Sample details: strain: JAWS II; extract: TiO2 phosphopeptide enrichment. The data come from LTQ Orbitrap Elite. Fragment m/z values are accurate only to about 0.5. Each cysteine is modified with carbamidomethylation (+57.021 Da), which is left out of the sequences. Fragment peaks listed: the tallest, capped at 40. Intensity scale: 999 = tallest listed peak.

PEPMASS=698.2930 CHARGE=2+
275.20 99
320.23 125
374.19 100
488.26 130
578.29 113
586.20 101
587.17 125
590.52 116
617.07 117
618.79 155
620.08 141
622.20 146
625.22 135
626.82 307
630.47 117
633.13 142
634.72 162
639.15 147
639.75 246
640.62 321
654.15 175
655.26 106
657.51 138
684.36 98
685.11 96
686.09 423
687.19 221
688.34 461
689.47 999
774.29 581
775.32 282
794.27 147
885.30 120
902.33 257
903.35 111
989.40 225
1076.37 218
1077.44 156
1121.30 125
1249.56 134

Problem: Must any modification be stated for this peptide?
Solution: Yes, modified as follows: oxidation on M1.

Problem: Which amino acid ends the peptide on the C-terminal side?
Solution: The residue is lysine (K).

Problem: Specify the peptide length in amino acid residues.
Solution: Its length is 13 residues.

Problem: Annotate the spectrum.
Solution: prec-H2O++ = 689.47, y_7 = 774.29, y_7 iso1 = 775.32, y_8 = 902.33, y_9 = 989.40, y_10 = 1076.37, y_10 iso1 = 1077.44, b_8 = 794.27, b_6 = 622.20, b_12 = 1249.56, y_4 = 488.26, b_11 = 1121.30, y_8 iso1 = 903.35, y_3 = 374.19, y_2 = 275.20

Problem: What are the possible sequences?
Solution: M(+15.99)GDSSQGDNNVQK
Reliability: very strong
Alternative assignments: none

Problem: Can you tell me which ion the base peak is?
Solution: The peak at m/z 689.47 belongs to prec-H2O++, i.e. the whole peptide after loss of water.

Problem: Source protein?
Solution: Ubiquitin-protein ligase E3A (Ube3a, O08759), residues 209 to 221.

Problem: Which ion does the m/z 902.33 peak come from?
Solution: That's y_8 at m/z 902.33, in other words the last 8 residues (QGDNNVQK), charge 1+.

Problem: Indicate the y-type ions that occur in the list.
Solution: y2, y3, y4, y7, y8, y9 and y10.